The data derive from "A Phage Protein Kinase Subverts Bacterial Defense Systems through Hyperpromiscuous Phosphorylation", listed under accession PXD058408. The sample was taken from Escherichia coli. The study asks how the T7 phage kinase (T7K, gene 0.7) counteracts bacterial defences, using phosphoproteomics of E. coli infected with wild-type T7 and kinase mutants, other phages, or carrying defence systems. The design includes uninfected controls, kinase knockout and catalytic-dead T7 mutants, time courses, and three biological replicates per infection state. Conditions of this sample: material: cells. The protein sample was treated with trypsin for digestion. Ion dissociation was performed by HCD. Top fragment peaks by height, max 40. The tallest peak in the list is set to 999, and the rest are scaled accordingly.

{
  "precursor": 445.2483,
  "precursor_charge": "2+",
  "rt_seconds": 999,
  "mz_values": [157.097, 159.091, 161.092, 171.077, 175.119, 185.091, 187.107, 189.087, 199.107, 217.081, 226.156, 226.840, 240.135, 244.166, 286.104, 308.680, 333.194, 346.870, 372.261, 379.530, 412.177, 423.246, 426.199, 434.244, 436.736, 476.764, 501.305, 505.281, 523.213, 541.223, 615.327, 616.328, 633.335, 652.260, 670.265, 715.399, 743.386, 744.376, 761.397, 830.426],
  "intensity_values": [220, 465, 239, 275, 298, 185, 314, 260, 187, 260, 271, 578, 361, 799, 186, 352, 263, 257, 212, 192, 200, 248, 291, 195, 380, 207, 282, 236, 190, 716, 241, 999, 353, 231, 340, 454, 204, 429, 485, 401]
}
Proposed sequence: KQQATWK 99%
Molecular formula: C40H64N12O11
Monoisotopic mass: 888.4818 Da
Precursor error: +0.3 ppm
Share of listed intensity explained: 27%
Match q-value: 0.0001
Protein match: Trigger factor (tig, P0A851)
Protein positions: 146-152
Organism: Escherichia coli
Explained peaks: 761.397 is y6, 159.091 is W immonium, 744.376 is y6-17, 436.736 is precursor-17(2+), 240.135 is b2-17, 633.335 is y5, 333.194 is y2, 615.327 is y5-18, 505.281 is y4, 743.386 is b6, 434.244 is y3